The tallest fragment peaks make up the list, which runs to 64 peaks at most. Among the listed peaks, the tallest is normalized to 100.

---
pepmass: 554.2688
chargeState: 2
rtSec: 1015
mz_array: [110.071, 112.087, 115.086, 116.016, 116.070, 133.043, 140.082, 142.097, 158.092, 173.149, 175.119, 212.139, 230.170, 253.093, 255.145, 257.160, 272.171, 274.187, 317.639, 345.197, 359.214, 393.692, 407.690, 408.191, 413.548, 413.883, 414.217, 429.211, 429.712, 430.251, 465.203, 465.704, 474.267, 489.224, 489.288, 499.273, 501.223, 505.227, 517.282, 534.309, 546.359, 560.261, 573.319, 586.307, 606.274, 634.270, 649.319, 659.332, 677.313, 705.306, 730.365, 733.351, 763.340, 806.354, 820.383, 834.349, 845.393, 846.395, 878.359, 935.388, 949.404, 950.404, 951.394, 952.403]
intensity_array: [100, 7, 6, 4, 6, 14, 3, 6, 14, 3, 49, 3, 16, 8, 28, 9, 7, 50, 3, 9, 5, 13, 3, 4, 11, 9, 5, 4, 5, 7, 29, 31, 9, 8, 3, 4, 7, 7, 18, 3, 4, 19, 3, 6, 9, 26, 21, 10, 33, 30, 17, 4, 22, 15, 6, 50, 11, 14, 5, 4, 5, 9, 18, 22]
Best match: [TMT6plex]-DC[Carbamidomethyl]EAEVR
Probability correct: 0.99
Modifications: a TMT 6/10/11-plex tag on the N-terminus and carbamidomethylation on C2 | Precursor error: +0.1 ppm | Explained intensity: 38% | Bond coverage: 6 of 6 | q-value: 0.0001 | Measured neutral mass: 1106.523 Da | Residues the ladder does not order: none
Peaks accounted for:
175.119 y1
274.187 y2
474.267 y4
763.340 y6
345.197 b1
505.227 b2
634.270 b3
705.306 b4
834.349 b5
158.092 y1-NH3
257.160 y2-NH3
606.274 a3
806.354 a5
112.087 imm. R-NH3
133.043 imm. C(cam)
230.170 cleaved tag
Looks chimeric with: [TMT6plex]-EASC[Carbamidomethyl]HDAVAGC[Carbamidomethyl]PR [z=3] - y2 272.171, b2 430.251, y4 489.224, b3 517.282, y5 560.261, y6 659.332, b4 677.313, y7 730.365, y8 845.393

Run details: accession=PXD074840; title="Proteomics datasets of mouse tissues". The sample originates from Mus musculus. Conditions of this sample: strain: C57BL/6N; sex: male and female mixed in TMT set. Proteins were proteolysed with trypsin. Acquisition: HCD on Orbitrap Exploris 240.